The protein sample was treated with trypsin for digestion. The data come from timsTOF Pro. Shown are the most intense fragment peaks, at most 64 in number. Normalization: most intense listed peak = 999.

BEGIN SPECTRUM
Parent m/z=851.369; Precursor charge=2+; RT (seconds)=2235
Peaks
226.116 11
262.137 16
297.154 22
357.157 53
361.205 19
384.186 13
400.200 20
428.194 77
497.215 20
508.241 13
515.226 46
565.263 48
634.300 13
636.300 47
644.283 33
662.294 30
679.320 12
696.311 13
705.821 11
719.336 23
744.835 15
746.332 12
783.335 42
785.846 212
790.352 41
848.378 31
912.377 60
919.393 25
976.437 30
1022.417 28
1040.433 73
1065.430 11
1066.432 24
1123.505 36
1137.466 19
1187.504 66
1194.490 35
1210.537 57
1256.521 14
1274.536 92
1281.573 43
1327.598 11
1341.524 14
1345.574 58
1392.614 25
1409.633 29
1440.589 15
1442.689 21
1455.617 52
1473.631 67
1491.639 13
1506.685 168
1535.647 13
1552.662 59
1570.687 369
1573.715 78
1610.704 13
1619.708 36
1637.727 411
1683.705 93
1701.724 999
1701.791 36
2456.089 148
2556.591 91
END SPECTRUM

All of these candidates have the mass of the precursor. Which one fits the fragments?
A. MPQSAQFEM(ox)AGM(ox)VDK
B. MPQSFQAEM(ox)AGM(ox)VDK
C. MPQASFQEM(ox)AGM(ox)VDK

MPQASFQEM(ox)AGM(ox)VDK, candidate C. Matched fragment ions of the b and y series: 21 for A, 19 for B and 25 for C.

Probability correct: 99%
What each peak is:
PQ internal: 226.116
y2: 262.137
PQA internal: 297.154
b3: 357.157
y3: 361.205
PQAS internal: 384.186
a4: 400.200
b4: 428.194
b5-18: 497.215
y4: 508.241
b5: 515.226
y5: 565.263
a6: 634.300
y6: 636.300
b6-18: 644.283
b6: 662.294
y7-64: 719.336
y7: 783.335
y14(2+): 785.846
b7: 790.352
y8-64: 848.378
y8: 912.377
b8: 919.393
y9-64: 976.437
y9-18: 1022.417
y9: 1040.433
b9: 1066.432
y10-64: 1123.505
b10: 1137.466
y10: 1187.504
b11: 1194.490
y11-64: 1210.537
y11-18: 1256.521
y11: 1274.536
y12-64: 1281.573
b12: 1341.524
y12: 1345.574
y13-64: 1409.633
b13: 1440.589
y13-18: 1455.617
y13: 1473.631
y14-64: 1506.685
y14-18: 1552.662
y14: 1570.687
parent: 1701.724